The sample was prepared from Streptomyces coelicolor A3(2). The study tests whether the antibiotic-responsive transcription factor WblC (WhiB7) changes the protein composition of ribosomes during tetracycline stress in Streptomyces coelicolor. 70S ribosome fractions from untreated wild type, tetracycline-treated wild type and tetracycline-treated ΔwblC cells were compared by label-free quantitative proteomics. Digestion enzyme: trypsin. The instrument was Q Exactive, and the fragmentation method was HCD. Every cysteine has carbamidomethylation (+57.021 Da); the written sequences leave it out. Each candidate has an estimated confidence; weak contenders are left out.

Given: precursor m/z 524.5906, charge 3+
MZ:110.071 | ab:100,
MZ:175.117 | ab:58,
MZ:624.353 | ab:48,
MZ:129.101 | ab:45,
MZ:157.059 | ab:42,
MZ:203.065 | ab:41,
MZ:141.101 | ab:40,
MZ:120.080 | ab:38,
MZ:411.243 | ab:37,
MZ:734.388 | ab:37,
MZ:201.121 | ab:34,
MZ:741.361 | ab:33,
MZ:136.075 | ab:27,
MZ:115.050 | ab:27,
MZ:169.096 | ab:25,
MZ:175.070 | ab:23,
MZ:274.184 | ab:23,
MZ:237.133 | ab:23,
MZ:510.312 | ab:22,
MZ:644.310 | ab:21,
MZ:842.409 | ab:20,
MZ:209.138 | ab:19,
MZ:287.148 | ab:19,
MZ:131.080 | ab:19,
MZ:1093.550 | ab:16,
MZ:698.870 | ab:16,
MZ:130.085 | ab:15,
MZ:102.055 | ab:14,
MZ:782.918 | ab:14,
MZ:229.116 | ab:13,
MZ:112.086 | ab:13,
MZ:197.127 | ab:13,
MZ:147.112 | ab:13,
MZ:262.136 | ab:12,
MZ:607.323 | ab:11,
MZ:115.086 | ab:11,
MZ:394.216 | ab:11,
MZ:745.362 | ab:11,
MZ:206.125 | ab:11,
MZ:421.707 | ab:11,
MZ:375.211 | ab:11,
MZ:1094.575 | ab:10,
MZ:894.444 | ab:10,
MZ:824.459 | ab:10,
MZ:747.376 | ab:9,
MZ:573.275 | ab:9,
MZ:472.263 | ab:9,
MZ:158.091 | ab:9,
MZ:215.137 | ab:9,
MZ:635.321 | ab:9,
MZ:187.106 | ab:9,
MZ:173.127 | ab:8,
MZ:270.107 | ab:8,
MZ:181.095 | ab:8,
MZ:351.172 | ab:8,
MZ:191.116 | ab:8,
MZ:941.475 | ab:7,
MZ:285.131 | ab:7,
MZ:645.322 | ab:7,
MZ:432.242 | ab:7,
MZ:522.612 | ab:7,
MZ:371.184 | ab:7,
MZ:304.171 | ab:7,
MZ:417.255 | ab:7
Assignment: VENPTHFSVEGIDK
Confidence: 90%
Modifications: none
Molecular formula: C69H106N18O24
Precursor error: -8.1 ppm
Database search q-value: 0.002
Peaks accounted for:
y1+: 147.112
y2+: 262.136
y4+: 432.242
y7+: 747.376
y8+: 894.444
b2+: 229.116
y1-H2O+: 129.101
y1-NH3+: 130.085
a2+: 201.121
E immonium: 102.055
H immonium: 110.071
F immonium: 120.080